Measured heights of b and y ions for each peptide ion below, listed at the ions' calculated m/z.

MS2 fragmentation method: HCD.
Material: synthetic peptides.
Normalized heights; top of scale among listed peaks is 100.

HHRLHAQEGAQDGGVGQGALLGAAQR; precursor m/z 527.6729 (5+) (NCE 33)
175.119 12 y1
223.130 1 y4++
251.640 1 y5++
275.125 4 b2
303.178 4 y2
308.182 4 y6++
356.181 6 b9+++
374.215 14 y3
376.707 2 b6++
431.226 2 b3
440.736 5 b7++
445.252 12 y4
460.889 3 b12+++
479.896 4 b13+++
498.903 5 b14+++
502.273 100 y5
505.257 8 b8++
521.294 2 y11++
531.926 1 b15+++
533.768 24 b9++
544.310 3 b4
550.933 2 b16+++
569.287 25 b10++
599.339 3 y13++
612.626 16 b18+++
615.357 35 y6
633.316 15 b11++
636.305 2 b19+++
681.369 3 b5
690.829 8 b12++
719.340 6 b13++
728.441 11 y7
747.851 46 b14++
752.406 3 b6
797.385 14 b15++
799.478 3 y8
813.421 2 y18++
825.896 7 b16++
856.500 11 y9
889.925 1 b17++
918.436 7 b18++
953.954 5 b19++
1009.507 1 b8
1041.580 3 y11

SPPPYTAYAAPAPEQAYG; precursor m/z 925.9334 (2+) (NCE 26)
185.092 8 b2
239.103 15 y2
282.145 4 b3
438.198 7 y4
542.261 5 b5
643.309 5 b6
664.294 54 y6
714.346 11 b7
832.384 49 y8
877.409 12 b8
903.421 20 y9
948.446 26 b9
1019.483 85 b10
1187.573 100 b12
1413.668 17 b14
1541.727 9 b15
1612.764 6 b16

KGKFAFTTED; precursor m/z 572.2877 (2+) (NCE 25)
134.045 15 y1
186.124 3 b2
263.087 40 y2
314.219 10 b3
364.135 28 y3
390.724 4 b7++
441.248 20 b8++
461.287 8 b4
465.183 16 y4
505.769 100 b9++
532.324 19 b5
612.251 7 y5
679.393 29 b6
683.288 3 y6
780.440 33 b7
830.357 3 y7
881.488 40 b8
958.452 2 y8
1010.531 8 b9
1015.473 17 y9

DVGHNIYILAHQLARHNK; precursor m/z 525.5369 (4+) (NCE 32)
147.113 6 y1
215.103 11 b2
261.156 8 y2
318.659 2 b6++
335.190 8 y8+++
358.869 2 y9+++
396.563 16 y10+++
398.215 6 y3
400.190 7 b7++
409.183 6 b4
433.751 8 y7++
434.258 7 y11+++
456.732 1 b8++
502.281 56 y8++
523.226 21 b5
526.307 21 y13+++
537.799 63 y9++
554.316 5 y4
567.978 2 b15+++
594.341 100 y10++
610.008 6 y15+++
613.664 2 b16+++
617.322 13 b11++
625.353 11 y5
629.015 34 y16+++
636.310 60 b6
650.883 62 y11++
732.415 28 y12++
738.437 19 y6
788.957 9 y13++
799.373 43 b7
845.979 19 y14++
851.463 2 b15++
866.495 22 y7
912.457 18 b8
1003.554 5 y8
1074.592 4 y9

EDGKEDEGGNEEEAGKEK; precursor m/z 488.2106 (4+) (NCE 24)
147.113 2 y1
245.077 6 b2
266.658 3 y5++
276.155 2 y2
331.179 2 y6++
345.165 3 y9+++
364.172 4 y10+++
383.179 10 y11+++
395.701 5 y7++
430.193 2 b4
460.222 11 y8++
461.272 5 y4
517.243 21 y9++
532.309 8 y5
545.754 32 y10++
550.248 2 y15+++
559.236 3 b5
569.255 20 y16+++
574.265 100 y11++
580.721 2 b11++
607.598 9 y17+++
638.786 10 y12++
661.352 6 y6
696.300 2 y13++
760.821 2 y14++
790.394 4 y7

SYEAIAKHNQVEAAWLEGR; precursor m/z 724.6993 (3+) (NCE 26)
175.119 25 y1
251.103 75 b2
380.145 25 b3
451.182 50 b4
474.267 50 y4
571.783 50 b10++
621.317 50 b11++
660.346 75 y5
705.350 50 y12++
731.383 50 y6
756.876 25 b14++
802.421 50 y7
804.916 75 y14++
861.458 50 y15++
896.976 75 y16++
931.463 75 y8
961.498 100 y17++
1030.532 50 y9

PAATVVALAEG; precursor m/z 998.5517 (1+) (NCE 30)
169.097 17 b2
240.134 96 b3
341.182 95 b4
440.250 100 b5
539.319 76 b6
610.356 88 b7
723.440 31 b8
794.477 30 b9

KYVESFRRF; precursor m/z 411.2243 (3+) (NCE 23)
292.166 2 b2
356.698 22 y5++
421.219 4 y6++
470.754 31 y7++
552.285 100 y8++

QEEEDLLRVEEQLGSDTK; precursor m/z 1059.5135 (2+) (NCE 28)
147.113 4 y1
248.160 100 y2
363.187 4 y3
507.241 38 y5
620.325 15 y6
744.407 8 y13++
748.384 15 y7
801.920 4 y14++
866.442 12 y15++
877.426 8 y8
878.423 4 b15++
930.963 27 y16++
935.937 12 b16++
986.461 12 b17++
995.484 8 y17++
1006.469 15 y9
1013.490 4 b8
1105.537 8 y10
1112.558 8 b9
1241.601 8 b10
1370.643 4 b11
1487.806 12 y13
1498.702 8 b12
1611.786 8 b13
1870.866 8 b16

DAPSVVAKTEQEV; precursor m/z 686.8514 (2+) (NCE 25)
118.086 2 y1
187.071 3 b2
247.129 3 y2
284.124 4 b3
371.156 3 b4
375.187 3 y3
470.225 6 b5
563.791 2 b11++
569.293 9 b6
593.819 100 y11++
605.278 3 y5
628.312 10 b12++
629.338 2 y12++
640.330 4 b7
733.373 10 y6
804.410 24 y7
869.473 2 b9
903.478 34 y8
998.515 4 b10
1002.547 7 y9
1089.579 6 y10
1126.574 6 b11
1186.631 3 y11

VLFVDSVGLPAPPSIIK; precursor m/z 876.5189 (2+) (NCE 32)
147.113 3 y1
213.160 31 b2
260.197 3 y2
360.228 28 b3
373.281 1 y3
459.297 4 b4
460.313 2 y4
557.366 6 y5
574.324 4 b5
654.419 100 y6
661.356 5 b6
725.456 5 y7
817.445 5 b8
822.508 92 y8
930.529 1 b9
935.592 10 y9
992.614 47 y10
1091.682 8 y11
1178.714 10 y12
1293.741 18 y13
1392.810 6 y14
1539.878 3 y15